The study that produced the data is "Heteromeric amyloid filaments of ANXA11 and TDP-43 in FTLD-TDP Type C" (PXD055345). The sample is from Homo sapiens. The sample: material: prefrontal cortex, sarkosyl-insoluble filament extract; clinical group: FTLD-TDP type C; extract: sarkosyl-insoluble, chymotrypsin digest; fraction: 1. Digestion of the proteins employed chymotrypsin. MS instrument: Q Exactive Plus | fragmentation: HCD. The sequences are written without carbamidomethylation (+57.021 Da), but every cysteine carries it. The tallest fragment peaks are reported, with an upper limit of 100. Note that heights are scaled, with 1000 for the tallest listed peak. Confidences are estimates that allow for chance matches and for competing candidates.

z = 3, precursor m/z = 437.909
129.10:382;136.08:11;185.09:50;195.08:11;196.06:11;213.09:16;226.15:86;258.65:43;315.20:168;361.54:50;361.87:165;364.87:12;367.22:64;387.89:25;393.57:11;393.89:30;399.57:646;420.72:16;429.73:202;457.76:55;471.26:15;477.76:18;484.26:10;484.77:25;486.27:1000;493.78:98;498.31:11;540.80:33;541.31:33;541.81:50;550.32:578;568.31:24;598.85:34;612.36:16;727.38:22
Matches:
#1 DPKGGLDNARRL, probability 99%
Modified residues: none
Molecular formula: C54H94N20O18
Calculated mass: 1310.7055 Da
Matched intensity: 71%
Cleavages seen: 6 of 11
Protein's organism: Homo sapiens
Observed mass: 1310.705 Da
Order not shown by the fragments: G5-L6, N8-L12
Labelled peaks:
* 185.09 = a2
* 195.08 = b2-18
* 213.09 = b2
* 226.15 = internal PK
* 315.20 = y5^2
* 367.22 = y10^3
* 399.57 = y11^3
* 457.76 = y8^2
* 477.76 = y9-17^2
* 486.27 = y9^2
* 498.31 = y4-17
* 541.81 = y10-17^2
* 550.32 = y10^2
* 568.31 = b6
* 598.85 = y11^2
* 612.36 = y5-17
* 727.38 = y6-17